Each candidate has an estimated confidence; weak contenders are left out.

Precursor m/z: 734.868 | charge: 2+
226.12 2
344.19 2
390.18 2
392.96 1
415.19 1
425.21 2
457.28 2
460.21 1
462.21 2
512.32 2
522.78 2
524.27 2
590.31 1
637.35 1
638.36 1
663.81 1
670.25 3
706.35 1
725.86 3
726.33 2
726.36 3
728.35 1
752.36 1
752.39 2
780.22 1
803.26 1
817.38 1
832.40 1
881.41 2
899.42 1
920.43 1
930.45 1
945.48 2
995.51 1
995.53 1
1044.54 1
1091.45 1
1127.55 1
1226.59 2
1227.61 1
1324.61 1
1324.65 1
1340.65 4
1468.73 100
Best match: KNTMIEDIVYDK
Confidence in the match: firm, 99%
Also possible: none close
Bonds covered: 8 of 11; Protein: Cell division protein FtsX (ftsX, A5FMG4); Residues: 139-150; Measured neutral mass: 1467.721 Da; Residues whose order the peaks leave open: M4-I5, Y10-K12
Fragment assignments:
  425.21 y3
  524.27 y4
  637.35 y5
  752.39 y6
  881.41 y7
  1226.59 y10
  1340.65 y11
  344.19 b3
  945.48 b8
  1044.54 b9
  522.78 b9++
  226.12 b2-NH3
  725.86 precursor-H2O++
  726.36 precursor-NH3++
  1468.73 precursor

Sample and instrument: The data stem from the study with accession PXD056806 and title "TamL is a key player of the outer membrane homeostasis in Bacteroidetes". Source species: Flavobacterium johnsoniae. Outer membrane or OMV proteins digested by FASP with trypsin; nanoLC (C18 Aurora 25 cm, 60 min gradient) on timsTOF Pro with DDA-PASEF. Conditions of this sample: medium: CYE medium. The enzyme used for digestion was trypsin. Measured on timsTOF Pro.